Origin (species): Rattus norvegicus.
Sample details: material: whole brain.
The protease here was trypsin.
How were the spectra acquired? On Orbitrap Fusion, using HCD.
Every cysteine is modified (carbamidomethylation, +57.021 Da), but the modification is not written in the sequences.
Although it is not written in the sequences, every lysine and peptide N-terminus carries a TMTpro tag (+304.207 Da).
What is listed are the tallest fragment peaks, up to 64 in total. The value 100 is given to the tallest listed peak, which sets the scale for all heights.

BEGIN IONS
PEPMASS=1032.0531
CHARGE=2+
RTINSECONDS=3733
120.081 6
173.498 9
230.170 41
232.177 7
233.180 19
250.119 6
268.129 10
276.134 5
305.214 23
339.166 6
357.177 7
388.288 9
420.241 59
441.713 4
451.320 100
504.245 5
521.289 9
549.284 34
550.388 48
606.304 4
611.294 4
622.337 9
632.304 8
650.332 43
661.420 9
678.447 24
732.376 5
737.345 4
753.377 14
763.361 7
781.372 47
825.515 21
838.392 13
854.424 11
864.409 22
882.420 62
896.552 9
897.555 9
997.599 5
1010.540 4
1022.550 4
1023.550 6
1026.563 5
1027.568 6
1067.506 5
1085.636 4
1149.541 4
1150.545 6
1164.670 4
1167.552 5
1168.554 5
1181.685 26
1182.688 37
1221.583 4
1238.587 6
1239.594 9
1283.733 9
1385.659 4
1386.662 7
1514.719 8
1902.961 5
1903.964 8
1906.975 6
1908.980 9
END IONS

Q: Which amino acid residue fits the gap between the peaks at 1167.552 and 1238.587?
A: A difference of 71.035 is observed; it matches alanine (A), residue mass 71.037.

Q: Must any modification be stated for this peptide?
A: No reportable modification.

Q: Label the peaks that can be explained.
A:
  120.08 F immonium
  276.13 internal FQ
  305.21 intact tag
  357.18 internal PSTA
  420.24 b1
  451.32 y1
  504.25 internal PSTAF
  521.29 a2
  549.28 b2
  550.39 y2
  622.34 a3
  632.30 internal PSTAFQ
  650.33 b3
  661.42 y3-NH3
  678.45 y3
  753.38 a4
  763.36 b4-H2O
  781.37 b4
  825.52 y4
  854.42 a5
  864.41 b5-H2O
  882.42 b5
  896.55 y5
  897.56 y5 isotope
  997.60 y6
  1149.54 b8-H2O
  1150.55 b8-H2O isotope
  1167.55 b8
  1168.55 b8 isotope
  1181.69 y8
  1182.69 y8 isotope
  1238.59 b9
  1385.66 b10

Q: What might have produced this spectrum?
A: DETMTPSTAFQVK
Reliability: very strong, 99%

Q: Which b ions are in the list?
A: b1, b2, b3, b4, b5, b8, b9 and b10.

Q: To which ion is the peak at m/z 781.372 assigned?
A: m/z 781.372: b4, the first 4 residues (DETM), charge 1+.

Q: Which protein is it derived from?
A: Contactin-1 (Cntn1, Q63198), residues 773 to 785.